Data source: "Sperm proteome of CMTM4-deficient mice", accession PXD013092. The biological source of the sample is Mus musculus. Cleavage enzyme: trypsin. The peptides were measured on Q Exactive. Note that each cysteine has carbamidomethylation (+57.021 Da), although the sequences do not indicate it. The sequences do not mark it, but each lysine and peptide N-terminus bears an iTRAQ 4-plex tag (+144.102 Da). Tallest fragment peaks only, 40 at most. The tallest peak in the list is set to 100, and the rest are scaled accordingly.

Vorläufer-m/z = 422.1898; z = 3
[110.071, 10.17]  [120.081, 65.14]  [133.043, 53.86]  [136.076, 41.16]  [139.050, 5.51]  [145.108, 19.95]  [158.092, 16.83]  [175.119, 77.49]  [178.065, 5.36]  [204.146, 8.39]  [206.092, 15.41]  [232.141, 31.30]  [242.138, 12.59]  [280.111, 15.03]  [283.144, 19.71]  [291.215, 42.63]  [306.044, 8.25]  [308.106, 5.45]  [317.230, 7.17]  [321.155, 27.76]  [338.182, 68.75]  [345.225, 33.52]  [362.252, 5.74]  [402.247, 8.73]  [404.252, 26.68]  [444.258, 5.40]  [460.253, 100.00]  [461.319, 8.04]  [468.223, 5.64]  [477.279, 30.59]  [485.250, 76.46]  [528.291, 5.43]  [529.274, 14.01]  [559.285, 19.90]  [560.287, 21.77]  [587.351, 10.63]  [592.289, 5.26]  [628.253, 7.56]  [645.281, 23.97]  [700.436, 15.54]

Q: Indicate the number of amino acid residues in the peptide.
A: The peptide is 8 residues long.

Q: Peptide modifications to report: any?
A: None.

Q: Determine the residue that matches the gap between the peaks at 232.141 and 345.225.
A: They sit 113.084 apart, and that matches leucine or isoleucine (L/I) (residue mass 113.084).

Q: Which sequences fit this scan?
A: SLDCCFYR - near certain

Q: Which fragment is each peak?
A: 120.08 = F immonium, 133.04 = C(cam) immonium, 136.08 = Y immonium, 145.11 = cleaved tag, 158.09 = y1-17, 175.12 = y1, 204.15 = a1, 232.14 = b1, 280.11 = internal CF-28, 308.11 = internal CF, 317.23 = a2, 321.16 = y2-17, 338.18 = y2, 345.23 = b2, 460.25 = b3, 468.22 = y3-17, 485.25 = y3, 628.25 = y4-17, 645.28 = y4

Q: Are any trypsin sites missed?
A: Missed sites: 0.

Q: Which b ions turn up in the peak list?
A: b1, b2 and b3.

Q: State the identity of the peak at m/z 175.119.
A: Identity of m/z 175.119: y1 - the last residue (R), charge 1+.

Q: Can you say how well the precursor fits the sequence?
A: Using the theoretical m/z of 422.1905, one obtains an error of -1.8 ppm.